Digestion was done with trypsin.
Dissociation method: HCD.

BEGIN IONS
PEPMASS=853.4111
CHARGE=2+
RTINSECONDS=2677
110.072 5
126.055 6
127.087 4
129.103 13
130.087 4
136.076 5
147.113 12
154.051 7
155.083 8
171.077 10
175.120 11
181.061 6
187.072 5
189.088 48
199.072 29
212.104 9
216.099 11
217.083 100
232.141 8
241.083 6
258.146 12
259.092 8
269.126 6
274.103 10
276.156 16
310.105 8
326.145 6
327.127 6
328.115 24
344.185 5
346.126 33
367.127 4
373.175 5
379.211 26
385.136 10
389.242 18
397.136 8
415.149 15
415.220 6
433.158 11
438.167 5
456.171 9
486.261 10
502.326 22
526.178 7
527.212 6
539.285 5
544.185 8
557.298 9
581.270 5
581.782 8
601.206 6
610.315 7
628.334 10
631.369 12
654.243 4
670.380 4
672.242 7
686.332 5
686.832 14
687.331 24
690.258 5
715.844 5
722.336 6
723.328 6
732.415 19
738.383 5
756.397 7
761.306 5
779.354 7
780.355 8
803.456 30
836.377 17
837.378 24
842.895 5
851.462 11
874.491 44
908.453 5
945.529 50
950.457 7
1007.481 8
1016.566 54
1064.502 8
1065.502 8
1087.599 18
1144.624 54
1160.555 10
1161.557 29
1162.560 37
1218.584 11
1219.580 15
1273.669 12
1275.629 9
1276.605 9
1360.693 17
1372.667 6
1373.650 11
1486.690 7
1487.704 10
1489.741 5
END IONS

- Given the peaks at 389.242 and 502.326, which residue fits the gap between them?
  A residue mass of 113.084, that of leucine or isoleucine (L/I), matches the observed gap of 113.084.

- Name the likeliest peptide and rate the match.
  SEESEGAAAAATELIEK (confident, 99%)

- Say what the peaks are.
  y1 147.113, y2 276.156, y3 389.242, y4 502.326, y5 631.369, y6 732.415, y7 803.456, y8 874.491, y9 945.529, y10 1016.566, y11 1087.599, y12 1144.624, y13 1273.669, y14 1360.693, y15 1489.741, b2 217.083, b3 346.126, b4 433.158, b7 690.258, y1-18 129.103, y1-17 130.087, y2-18 258.146, y13-18^2 628.334, b2-18 199.072, b3-18 328.115, b4-18 415.149, b5-18 544.185, b6-18 601.206, a2 189.088, int. EG 187.072, int. EE-18 241.083, int. EE 259.092, int. SEG 274.103, int. TEL 344.185, int. AATE 373.175, int. ATEL 415.220

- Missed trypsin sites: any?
  None present.